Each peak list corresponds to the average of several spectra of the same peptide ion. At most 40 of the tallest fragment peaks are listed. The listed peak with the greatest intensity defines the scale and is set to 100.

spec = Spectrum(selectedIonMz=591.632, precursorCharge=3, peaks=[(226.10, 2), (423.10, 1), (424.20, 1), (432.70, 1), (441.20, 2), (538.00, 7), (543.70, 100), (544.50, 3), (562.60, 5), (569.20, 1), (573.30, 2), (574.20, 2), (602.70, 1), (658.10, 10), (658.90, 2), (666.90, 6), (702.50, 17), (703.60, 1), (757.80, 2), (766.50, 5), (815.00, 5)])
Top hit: SGPQAQPAGDKAEFIEK, probability 90%
Formula: C77H121N21O27
Monoisotopic mass: 1771.8741 Da
Share of listed intensity explained: 84%
Bond coverage: 5 of 16
Protein match: 6-phosphogluconate dehydrogenase, decarboxylating (gnd, P00350)
Residues: 304-320
Organism: Escherichia coli
Order not shown by the fragments: Q6-K17
What each peak is: 543.70 -> y15^3 | 562.60 -> y16^3 | 658.10 -> y12-H2O^2 | 666.90 -> y12^2 | 702.50 -> y13^2 | 766.50 -> y14^2 | 815.00 -> y15^2

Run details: Source organism: Escherichia coli. Fragmentation | CID. Expect fragment mass errors of up to 0.5 m/z.